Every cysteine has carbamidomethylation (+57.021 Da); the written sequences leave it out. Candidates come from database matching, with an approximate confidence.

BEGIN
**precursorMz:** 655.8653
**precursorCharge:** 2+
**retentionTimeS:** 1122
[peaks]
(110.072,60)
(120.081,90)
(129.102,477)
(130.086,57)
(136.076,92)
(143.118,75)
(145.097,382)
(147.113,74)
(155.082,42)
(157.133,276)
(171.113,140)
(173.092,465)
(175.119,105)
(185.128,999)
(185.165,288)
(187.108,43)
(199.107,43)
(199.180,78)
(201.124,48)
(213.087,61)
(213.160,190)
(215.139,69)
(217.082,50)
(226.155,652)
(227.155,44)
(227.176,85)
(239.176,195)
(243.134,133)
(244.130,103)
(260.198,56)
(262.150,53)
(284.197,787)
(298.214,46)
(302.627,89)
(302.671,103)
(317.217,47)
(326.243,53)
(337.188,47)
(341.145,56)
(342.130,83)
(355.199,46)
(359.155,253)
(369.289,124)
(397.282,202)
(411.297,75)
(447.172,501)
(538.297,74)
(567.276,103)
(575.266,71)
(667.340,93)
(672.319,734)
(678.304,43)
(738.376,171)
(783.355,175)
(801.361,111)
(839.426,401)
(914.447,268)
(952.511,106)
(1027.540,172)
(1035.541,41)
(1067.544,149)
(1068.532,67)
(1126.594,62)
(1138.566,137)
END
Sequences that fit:
* IAVILEPKPDES | 99%
Share of listed intensity explained: 59%
Backbone bonds with an ion: 7 of 11
Taxon: Brachypodium distachyon
Order not fixed by the main ion series: I1-A2, P9-S12
Ion assignments:
m/z 143.118: int. AV-CO
m/z 157.133: a(2)
m/z 171.113: int. AV
m/z 185.128: b(2)
m/z 185.165: int. VI-CO
m/z 199.180: int. IL-CO
m/z 213.087: int. PD
m/z 213.160: int. VI
m/z 215.139: int. LE-CO
m/z 217.082: y(2)-H2O
m/z 226.155: int. PK
m/z 227.176: int. IL
m/z 243.134: int. LE
m/z 284.197: b(3)
m/z 326.243: int. VIL
m/z 337.188: int. EPK-H2O
m/z 342.130: int. PDE
m/z 355.199: int. EPK
m/z 397.282: b(4)
m/z 447.172: y(4)
m/z 567.276: int. PKPDE
m/z 575.266: y(5)
m/z 672.319: y(6)
m/z 783.355: y(7)-H2O
m/z 801.361: y(7)
m/z 914.447: y(8)
m/z 1027.540: y(9)
m/z 1126.594: y(10)
Likely also present: TAADITAEYLSR [z=2] - b(2) 173.092, y(1) 175.119, b(3) 244.130, y(2) 262.150, b(4) 359.155, y(4) 538.297, y(5) 667.340, y(6) 738.376, y(7) 839.426, y(8) 952.511, y(10) 1138.566

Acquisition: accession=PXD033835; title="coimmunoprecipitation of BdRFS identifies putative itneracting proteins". Biological source: Brachypodium distachyon. Cleavage enzyme: trypsin. The measurements used Q Exactive HF as the mass spectrometer and HCD for fragmentation.